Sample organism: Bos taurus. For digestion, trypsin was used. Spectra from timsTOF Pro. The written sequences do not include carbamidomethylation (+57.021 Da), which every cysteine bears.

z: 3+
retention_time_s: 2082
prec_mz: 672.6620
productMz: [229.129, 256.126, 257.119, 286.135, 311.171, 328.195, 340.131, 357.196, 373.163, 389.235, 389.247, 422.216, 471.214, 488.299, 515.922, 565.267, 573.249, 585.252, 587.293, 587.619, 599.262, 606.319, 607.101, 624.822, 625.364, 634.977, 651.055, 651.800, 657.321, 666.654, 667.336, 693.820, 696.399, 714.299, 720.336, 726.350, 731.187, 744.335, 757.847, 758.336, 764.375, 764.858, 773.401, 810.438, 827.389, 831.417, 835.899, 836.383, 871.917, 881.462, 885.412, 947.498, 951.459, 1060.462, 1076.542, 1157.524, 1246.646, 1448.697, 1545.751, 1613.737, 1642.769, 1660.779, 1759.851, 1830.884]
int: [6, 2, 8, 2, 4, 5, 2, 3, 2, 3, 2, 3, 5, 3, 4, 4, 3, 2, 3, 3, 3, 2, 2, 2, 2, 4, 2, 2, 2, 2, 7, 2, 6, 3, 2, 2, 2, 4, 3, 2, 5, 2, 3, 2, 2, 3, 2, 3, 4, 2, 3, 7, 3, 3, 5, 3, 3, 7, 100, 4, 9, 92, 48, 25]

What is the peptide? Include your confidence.
GGAAVDPDSGLEHNAHVLEK
Certainty: confident

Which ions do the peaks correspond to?
389.235 is y3 | 488.299 is y4 | 625.364 is y5 | 696.399 is y6 | 810.438 is y7 | 947.498 is y8 | 1076.542 is y9 | 1246.646 is y11 | 667.336 is y12(2+) | 1448.697 is y13 | 1545.751 is y14 | 1660.779 is y15 | 1759.851 is y16 | 1830.884 is y17 | 951.459 is y18(2+) | 257.119 is b4 | 471.214 is b6 | 764.375 is y14-18(2+) | 764.858 is y14-17(2+) | 1642.769 is y15-18 | 871.917 is y16-17(2+) | 229.129 is a4 | 666.654 is precursor-18(3+) | 286.135 is internal AVD | 599.262 is internal PDSGLE

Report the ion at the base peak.
The m/z 1545.751 peak is y14, meaning the last 14 residues (PDSGLEHNAHVLEK), charge 1+.

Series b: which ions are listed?
b4 and b6.

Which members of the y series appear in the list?
y3, y4, y5, y6, y7, y8, y9, y11, y12, y13, y14, y15, y16, y17 and y18.